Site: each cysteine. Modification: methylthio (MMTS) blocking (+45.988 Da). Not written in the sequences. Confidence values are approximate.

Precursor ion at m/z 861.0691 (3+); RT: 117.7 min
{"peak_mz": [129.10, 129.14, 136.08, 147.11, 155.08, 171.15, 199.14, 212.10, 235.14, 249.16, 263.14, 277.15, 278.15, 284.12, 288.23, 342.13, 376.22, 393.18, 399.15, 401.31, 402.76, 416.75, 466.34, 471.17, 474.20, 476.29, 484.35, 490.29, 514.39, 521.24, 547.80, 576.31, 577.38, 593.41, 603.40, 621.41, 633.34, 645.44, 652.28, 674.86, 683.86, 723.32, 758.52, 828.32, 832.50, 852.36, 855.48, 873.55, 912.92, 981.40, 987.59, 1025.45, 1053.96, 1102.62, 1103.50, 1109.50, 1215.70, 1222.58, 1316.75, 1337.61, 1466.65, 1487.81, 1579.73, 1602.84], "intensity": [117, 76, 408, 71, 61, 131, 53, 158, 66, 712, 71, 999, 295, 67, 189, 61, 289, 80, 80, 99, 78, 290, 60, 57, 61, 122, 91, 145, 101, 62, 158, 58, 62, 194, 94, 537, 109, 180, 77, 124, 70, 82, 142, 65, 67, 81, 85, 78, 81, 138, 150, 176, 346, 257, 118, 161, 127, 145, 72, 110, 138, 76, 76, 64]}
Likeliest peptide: LYVVGPEDELEDIKEEAMQDMK
Est. probability: 0.99
Other candidates: none found
Modifications: none; Chemical formula: C111H177N25O41S2; Monoisotopic mass: 2580.1975 Da; Precursor mass error: -4.7 ppm; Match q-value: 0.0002; Precursor neutral mass: 2580.185 Da; Cleavage: one end was not made by the enzyme
Annotated peaks: 147.11 (y1), 278.15 (y2), 393.18 (y3), 521.24 (y4), 652.28 (y5), 723.32 (y6), 852.36 (y7), 981.40 (y8), 1109.50 (y9), 1222.58 (y10), 1337.61 (y11), 1466.65 (y12), 1579.73 (y13), 1025.45 (y17++), 1053.96 (y18++), 1103.50 (y19++), 277.15 (b2), 376.22 (b3), 129.10 (y1-H2O), 249.16 (a2), 155.08 (internal GP), 171.15 (internal VV-CO), 199.14 (internal VV), 235.14 (internal YV-CO), 263.14 (internal YV), 284.12 (internal GPE), 342.13 (internal PED), 399.15 (internal GPED), 471.17 (internal PEDE), 136.08 (Imm-Y)

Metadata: In terms of species, the sample is from Marchantia polymorpha. Peptides were produced with trypsin as the protease. The fragmentation method was HCD, and the measurements were made on Orbitrap Exploris 480.